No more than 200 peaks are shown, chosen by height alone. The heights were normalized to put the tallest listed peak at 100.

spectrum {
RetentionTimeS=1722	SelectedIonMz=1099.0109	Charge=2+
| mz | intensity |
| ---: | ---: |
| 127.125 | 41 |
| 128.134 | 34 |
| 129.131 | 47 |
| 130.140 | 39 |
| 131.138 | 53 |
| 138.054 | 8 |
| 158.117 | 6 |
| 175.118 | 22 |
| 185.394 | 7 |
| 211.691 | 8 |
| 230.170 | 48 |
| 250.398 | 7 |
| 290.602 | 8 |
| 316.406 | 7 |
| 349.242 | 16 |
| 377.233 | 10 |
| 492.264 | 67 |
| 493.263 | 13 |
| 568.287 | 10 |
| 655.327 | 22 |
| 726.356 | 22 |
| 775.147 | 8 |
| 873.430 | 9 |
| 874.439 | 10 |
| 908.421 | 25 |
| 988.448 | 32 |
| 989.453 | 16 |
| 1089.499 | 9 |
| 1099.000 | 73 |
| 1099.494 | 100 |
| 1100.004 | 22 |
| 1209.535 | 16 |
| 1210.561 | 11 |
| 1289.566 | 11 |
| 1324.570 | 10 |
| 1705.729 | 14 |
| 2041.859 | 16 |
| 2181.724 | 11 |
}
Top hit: [+229.1629]-FDYAFDETAPNEMVYR
Estimated confidence: 99%
Lower-ranked matches: -
PTMs: a TMT 6/10/11-plex tag on the N-terminus
Monoisotopic mass: 2196.0037 Da
Error: +1.6 ppm
Intensity explained: 88%
Residues the ladder does not order: E7-A9, P10-E12, M13-Y15
Explained peaks:
| m/z | ion |
|---|---|
| 127.125 | reporter ion |
| 128.134 | reporter ion |
| 129.131 | reporter ion |
| 130.140 | reporter ion |
| 131.138 | reporter ion |
| 175.118 | y1 |
| 230.170 | cleaved tag |
| 349.242 | a1 |
| 377.233 | b1 |
| 492.264 | b2 |
| 493.263 | b2 M+1 |
| 568.287 | y4 |
| 655.327 | b3 |
| 726.356 | b4 |
| 873.430 | b5 |
| 874.439 | b5 M+1 |
| 908.421 | y7 |
| 988.448 | b6 |
| 989.453 | b6 M+1 |
| 1099.000 | prec++ |
| 1099.494 | prec++ M+1 |
| 1100.004 | prec++ M+2 |
| 1209.535 | y10 |
| 1289.566 | b9 |
| 1324.570 | y11 |
| 1705.729 | y14 |

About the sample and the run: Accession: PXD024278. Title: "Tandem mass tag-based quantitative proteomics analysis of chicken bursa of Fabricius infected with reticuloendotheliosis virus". The sample under study is from Gallus gallus. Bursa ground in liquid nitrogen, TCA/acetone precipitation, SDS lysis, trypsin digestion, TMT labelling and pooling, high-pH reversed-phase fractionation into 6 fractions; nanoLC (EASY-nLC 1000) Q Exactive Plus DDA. Conditions of this sample: strain: specific-pathogen-free chicken; material: bursa of Fabricius; fraction: 5. The proteins underwent trypsin digestion. Note that the data were acquired on Q Exactive Plus with HCD fragmentation.